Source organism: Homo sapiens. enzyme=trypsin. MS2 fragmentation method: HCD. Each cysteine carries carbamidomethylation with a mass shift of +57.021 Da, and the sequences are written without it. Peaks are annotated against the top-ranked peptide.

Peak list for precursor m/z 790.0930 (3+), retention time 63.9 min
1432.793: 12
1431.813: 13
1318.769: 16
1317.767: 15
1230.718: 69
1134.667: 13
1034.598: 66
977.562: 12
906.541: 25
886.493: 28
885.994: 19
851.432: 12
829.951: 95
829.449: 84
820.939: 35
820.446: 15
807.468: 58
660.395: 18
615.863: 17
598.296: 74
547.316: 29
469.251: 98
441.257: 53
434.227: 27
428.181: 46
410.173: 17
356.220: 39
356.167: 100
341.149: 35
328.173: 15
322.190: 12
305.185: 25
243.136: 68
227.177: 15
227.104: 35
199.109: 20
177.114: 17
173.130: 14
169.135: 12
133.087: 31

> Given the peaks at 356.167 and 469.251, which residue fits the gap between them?
The difference is 113.084, which corresponds to leucine or isoleucine (L/I), residue mass 113.084.

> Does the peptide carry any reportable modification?
Yes, modified as follows: cyclisation to pyroglutamate on the N-terminus.

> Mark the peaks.
199.109,internal PE-CO
227.104,internal PE
227.177,internal LL
243.136,internal LE
305.185,y3
322.190,y6-NH3^2
328.173,a3
341.149,internal PEN
356.167,b3
356.220,internal LLE
428.181,internal PENS
434.227,y4
441.257,a4
469.251,b4
547.316,y5
598.296,b5
615.863,y12^2
660.395,y6
807.468,y7
820.446,y16-H2O^2
820.939,y16-NH3^2
829.449,y16^2
829.951,y16^2+i
885.994,y17^2
886.493,y17^2+i
906.541,y8
1034.598,y10
1230.718,y12

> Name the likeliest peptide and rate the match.
(-17.03)-QMLLEIPENSPVGAVFLLESAK
Posterior probability: 99%
Runners-up: none

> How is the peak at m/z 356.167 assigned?
The signal at m/z 356.167 is annotated b3: the first 3 residues (QML), charge 1+.

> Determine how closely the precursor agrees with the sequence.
+7.4 ppm, based on a calculated m/z of 790.0871.

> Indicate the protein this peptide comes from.
Protocadherin beta-11 (PCDHB11, Q9Y5F2), residues 137 to 158.

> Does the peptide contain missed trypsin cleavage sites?
Zero.